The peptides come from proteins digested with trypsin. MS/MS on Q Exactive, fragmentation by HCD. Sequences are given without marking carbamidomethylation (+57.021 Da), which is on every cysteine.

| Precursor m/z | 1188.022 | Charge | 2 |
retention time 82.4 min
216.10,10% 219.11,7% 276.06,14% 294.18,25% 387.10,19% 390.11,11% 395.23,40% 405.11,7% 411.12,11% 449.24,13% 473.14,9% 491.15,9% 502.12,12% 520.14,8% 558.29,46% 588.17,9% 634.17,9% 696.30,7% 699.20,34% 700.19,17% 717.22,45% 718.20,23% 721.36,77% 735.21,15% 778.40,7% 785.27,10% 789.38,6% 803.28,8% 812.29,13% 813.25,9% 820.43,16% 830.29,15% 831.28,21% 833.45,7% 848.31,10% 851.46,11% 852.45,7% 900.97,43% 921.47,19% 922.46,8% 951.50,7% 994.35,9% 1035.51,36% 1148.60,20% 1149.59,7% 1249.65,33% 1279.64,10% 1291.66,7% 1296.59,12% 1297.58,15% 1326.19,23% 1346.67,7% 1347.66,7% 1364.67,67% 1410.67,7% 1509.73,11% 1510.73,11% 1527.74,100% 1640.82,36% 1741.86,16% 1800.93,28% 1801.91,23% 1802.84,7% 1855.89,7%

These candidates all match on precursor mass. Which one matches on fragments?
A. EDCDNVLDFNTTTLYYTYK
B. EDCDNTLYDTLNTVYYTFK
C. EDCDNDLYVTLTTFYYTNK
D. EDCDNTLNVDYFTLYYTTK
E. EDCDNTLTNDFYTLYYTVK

Option B. Looking at matched b and y ions, we get 6 for A, 18 for B, 5 for C, 9 for D and 9 for E.

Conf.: almost certain
Identified fragments:
ion	m/z
y2	294.18
y3	395.23
y4	558.29
y5	721.36
y6	820.43
y7	921.47
y8	1035.51
y9	1148.60
y10	1249.65
y11	1364.67
y12	1527.74
y13	1640.82
y14	1741.86
y15	1855.89
b3	405.11
b4	520.14
b5	634.17
b7	848.31
y11-H2O	1346.67
y12-H2O	1509.73
b3-H2O	387.10
b4-H2O	502.12
b6-H2O	717.22
b6-NH3	718.20
b7-H2O	830.29
b7-NH3	831.28
b8-NH3	994.35
int(NT)	216.10
int(DC)	276.06
int(CDN)	390.11
int(CDNT)	491.15
y12-H2O isotope	1510.73